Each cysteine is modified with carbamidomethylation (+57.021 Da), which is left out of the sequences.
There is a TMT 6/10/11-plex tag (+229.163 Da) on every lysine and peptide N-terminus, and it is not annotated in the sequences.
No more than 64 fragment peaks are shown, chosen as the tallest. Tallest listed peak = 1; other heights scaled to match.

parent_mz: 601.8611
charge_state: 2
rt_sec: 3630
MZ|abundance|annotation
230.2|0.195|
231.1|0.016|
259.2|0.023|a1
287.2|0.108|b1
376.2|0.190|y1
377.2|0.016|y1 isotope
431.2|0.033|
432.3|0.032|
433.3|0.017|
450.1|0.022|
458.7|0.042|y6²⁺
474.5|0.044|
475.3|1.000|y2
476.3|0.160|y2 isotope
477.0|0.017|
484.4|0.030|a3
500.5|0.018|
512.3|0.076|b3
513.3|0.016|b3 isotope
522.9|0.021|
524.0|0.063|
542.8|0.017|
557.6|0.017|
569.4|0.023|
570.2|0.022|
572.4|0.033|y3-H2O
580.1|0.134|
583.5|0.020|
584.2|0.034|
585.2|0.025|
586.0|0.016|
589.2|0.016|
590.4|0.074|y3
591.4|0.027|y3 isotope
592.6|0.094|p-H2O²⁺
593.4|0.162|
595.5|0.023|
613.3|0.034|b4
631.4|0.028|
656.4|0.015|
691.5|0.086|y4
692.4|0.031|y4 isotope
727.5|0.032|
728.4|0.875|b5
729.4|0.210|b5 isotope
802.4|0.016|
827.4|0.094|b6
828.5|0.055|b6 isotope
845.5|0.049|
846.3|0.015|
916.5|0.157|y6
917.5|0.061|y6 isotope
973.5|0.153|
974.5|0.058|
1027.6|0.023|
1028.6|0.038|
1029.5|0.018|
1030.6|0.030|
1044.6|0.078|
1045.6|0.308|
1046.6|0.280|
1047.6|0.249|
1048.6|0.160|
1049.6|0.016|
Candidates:
* GPQTDVK (prob. 98%)
Modifications: only the fixed ones
Elemental formula: C47[13C]8H93N11[15N]2O16
Mass error: +0.3 ppm
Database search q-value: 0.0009
Species: Homo sapiens
Order taken from the database: P2-Q3

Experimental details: The sample originates from Homo sapiens. The peptides result from digestion with trypsin. The instrument in this experiment was Orbitrap Fusion; ions were fragmented by CID. Expect fragment mass errors of up to 0.5 m/z.